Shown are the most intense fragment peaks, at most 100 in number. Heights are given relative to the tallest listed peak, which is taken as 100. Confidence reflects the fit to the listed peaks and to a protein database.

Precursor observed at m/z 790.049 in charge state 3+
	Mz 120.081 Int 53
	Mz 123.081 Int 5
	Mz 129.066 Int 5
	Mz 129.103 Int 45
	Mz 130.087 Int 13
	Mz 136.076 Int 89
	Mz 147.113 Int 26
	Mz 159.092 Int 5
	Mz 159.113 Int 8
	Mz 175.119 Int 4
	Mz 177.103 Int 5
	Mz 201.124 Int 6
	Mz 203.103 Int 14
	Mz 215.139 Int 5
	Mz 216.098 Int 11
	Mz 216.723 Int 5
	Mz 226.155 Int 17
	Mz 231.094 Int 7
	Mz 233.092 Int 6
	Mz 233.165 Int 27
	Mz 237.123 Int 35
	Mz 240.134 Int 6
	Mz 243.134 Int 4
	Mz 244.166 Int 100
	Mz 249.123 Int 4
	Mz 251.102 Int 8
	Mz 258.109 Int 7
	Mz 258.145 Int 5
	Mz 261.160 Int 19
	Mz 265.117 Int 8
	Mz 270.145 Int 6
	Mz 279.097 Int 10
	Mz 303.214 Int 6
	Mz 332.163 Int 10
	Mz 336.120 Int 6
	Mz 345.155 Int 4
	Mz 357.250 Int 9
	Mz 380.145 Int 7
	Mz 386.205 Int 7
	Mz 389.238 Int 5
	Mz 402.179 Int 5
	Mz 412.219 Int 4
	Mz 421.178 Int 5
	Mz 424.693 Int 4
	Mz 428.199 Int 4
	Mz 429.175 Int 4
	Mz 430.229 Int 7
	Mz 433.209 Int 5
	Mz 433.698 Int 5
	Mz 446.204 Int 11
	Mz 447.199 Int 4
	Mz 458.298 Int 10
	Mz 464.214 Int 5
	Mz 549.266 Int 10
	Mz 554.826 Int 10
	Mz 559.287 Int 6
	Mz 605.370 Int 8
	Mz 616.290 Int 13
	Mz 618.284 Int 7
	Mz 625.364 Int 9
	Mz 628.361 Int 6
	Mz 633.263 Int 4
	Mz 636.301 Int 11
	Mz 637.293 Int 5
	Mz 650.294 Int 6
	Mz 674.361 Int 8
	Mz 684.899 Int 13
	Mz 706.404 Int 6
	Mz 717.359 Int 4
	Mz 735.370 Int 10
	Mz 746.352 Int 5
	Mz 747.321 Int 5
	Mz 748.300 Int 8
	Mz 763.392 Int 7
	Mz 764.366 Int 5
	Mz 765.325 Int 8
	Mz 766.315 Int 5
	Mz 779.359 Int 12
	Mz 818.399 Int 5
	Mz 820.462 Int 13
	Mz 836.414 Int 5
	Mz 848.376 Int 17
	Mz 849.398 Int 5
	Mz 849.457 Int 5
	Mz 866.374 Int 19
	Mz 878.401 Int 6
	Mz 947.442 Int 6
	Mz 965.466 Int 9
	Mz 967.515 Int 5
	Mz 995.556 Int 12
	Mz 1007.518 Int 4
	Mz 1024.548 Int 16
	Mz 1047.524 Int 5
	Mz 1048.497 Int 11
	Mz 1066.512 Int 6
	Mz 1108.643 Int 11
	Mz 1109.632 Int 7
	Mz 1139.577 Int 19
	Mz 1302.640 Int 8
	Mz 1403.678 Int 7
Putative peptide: TEKAGEYSVTYDGFNTFTIPK
Confidence: 99%
PTMs: none; Chemical formula: C108H158N24O36; Intensity explained: 67%; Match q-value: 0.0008; Measured neutral mass: 2367.125 Da; Residues the ladder does not order: T1-E2, K3-A4, G5-E6
Assigned peaks:
- y1, 147.113
- y2, 244.166
- y3, 357.250
- y4, 458.298
- y5, 605.370
- y6, 706.404
- y7, 820.462
- y8, 967.515
- y9, 1024.548
- y10, 1139.577
- y11, 1302.640
- y12, 1403.678
- b2, 231.094
- b4, 430.229
- b6, 616.290
- b7, 779.359
- b8, 866.374
- b8 2+, 433.698
- b9, 965.466
- b10, 1066.512
- y1-H2O, 129.103
- y1-NH3, 130.087
- y2-H2O, 226.155
- y9-NH3, 1007.518
- b4-H2O, 412.219
- b8-H2O, 848.376
- b8-H2O 2+, 424.693
- b9-H2O, 947.442
- b10-H2O, 1048.497
- a2, 203.103
- internal-AG, 129.066
- internal-VT, 201.124
- internal-TI, 215.139
- internal-NT, 216.098
- internal-YS-H2O, 233.092
- internal-TY-CO, 237.123
- internal-EK-H2O, 240.134
- internal-TF, 249.123
- internal-YS, 251.102
- internal-AGE, 258.109
- internal-EK, 258.145
- internal-TY, 265.117
- internal-YD, 279.097
- internal-YDG, 336.120
- internal-EYS, 380.145
- internal-EKAG, 386.205
- internal-NTFT, 464.214
- imm F, 120.081
- imm Y, 136.076

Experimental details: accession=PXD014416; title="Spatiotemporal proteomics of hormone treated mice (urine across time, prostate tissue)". The sample under study is from Mus musculus. Sample details: material: urine; treatment: untreated (before hormone pellet); time: 0 weeks. Proteins were cut into peptides with trypsin. For these measurements the instrument was Q Exactive and fragmentation was done by HCD.